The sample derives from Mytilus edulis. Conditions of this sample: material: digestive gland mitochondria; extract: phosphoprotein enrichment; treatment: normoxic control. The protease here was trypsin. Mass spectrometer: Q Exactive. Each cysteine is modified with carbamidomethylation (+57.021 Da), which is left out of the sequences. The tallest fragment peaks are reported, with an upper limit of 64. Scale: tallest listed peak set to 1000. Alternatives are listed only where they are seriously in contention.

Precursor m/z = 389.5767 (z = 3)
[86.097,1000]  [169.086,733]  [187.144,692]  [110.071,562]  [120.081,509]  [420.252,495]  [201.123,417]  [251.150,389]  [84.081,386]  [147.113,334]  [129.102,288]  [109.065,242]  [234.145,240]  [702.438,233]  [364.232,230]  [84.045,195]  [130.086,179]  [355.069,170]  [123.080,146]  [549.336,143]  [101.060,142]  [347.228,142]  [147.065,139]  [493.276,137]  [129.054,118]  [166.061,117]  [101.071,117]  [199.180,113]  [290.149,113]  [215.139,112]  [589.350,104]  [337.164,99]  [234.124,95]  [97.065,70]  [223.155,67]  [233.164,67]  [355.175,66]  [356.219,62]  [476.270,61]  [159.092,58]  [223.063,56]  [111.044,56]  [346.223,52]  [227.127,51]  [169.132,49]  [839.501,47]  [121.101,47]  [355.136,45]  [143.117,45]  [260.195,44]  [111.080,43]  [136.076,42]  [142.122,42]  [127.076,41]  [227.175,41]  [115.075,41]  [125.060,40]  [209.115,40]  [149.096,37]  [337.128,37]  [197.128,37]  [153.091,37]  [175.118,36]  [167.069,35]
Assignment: TLIHLLEISK - very strong
Elemental formula: C54H95N13O15; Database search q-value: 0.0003
Interpreted peaks:
  84.045 Imm-E-18
  84.081 Imm-K-17
  86.097 Imm-L/I
  110.071 Imm-H
  129.102 y1-18
  130.086 y1-17
  147.113 y1
  187.144 a2
  197.128 b2-18
  199.180 int LI-28
  201.123 int IS
  215.139 b2
  223.155 int IH-28
  227.175 int LI
  234.145 y2
  251.150 int IH
  347.228 y3
  356.219 int LLE
  364.232 int LIH
  420.252 y7^2+
  476.270 y4
  493.276 int HLLE
  589.350 y5
  702.438 y6
  839.501 y7